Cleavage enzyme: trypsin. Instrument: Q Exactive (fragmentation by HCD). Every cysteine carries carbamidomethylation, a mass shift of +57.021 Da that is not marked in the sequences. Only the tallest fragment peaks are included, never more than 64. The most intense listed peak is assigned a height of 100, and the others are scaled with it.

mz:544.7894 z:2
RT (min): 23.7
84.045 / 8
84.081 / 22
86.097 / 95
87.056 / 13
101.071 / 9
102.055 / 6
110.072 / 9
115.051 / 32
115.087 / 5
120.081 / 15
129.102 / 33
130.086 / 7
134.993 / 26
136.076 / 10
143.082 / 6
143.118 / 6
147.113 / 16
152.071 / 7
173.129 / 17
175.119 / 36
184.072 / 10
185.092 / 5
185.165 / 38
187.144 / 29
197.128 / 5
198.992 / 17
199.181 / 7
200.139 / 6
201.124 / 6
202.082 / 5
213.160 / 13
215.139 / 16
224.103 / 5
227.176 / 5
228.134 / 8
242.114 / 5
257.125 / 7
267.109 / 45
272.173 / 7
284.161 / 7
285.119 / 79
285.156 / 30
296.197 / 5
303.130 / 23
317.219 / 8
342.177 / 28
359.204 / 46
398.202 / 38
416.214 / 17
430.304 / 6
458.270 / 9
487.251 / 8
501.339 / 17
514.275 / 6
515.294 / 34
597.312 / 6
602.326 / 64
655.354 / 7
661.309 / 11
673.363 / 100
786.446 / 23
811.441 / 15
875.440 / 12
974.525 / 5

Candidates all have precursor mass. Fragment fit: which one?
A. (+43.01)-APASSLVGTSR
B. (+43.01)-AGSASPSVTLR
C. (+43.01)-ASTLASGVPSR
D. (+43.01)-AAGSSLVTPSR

Answer: C
b and y ions matched in the spectrum: 3 for A, 3 for B, 13 for C and 4 for D.

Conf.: strong
Annotation: 86.097 (Imm-L/I); 87.056 (a1); 115.051 (b1); 175.119 (y1); 184.072 (b2-H2O); 185.092 (internal PS); 187.144 (internal TL-CO); 197.128 (internal VP); 202.082 (b2); 215.139 (internal TL); 284.161 (internal VPS); 285.119 (b3-H2O); 303.130 (b3); 342.177 (y3-NH3); 359.204 (y3); 398.202 (b4-H2O); 416.214 (b4); 458.270 (y4); 487.251 (b5); 515.294 (y5); 602.326 (y6); 655.354 (y7-H2O); 673.363 (y7); 786.446 (y8); 974.525 (y10)